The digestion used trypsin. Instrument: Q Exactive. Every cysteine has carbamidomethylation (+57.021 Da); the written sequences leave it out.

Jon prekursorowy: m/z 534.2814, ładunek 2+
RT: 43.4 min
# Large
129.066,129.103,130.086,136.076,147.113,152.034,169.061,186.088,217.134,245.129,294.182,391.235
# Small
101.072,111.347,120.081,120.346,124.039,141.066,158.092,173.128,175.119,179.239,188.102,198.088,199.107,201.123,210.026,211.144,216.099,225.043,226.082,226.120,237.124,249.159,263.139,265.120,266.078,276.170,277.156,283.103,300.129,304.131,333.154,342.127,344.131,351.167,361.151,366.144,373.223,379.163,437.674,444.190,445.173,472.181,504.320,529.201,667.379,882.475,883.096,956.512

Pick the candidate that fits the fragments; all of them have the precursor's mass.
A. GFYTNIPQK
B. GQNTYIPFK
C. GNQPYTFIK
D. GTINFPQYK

Selected: B, GQNTYIPFK.

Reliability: almost certain
Annotation: {"147.113": "y1", "294.182": "y2", "391.235": "y3", "504.320": "y4", "667.379": "y5", "882.475": "y7", "186.088": "b2", "300.129": "b3", "129.103": "y1-18", "130.086": "y1-17", "276.170": "y2-18", "277.156": "y2-17", "373.223": "y3-18", "169.061": "b2-17", "283.103": "b3-17", "158.092": "a2", "188.102": "internal-NT-28", "198.088": "internal-NT-18", "211.144": "internal-IP", "216.099": "internal-NT", "217.134": "internal-PF-28", "237.124": "internal-TY-28", "245.129": "internal-PF", "265.120": "internal-TY", "361.151": "internal-NTY-18", "379.163": "internal-NTY", "101.072": "Imm-Q", "120.081": "Imm-F", "136.076": "Imm-Y"}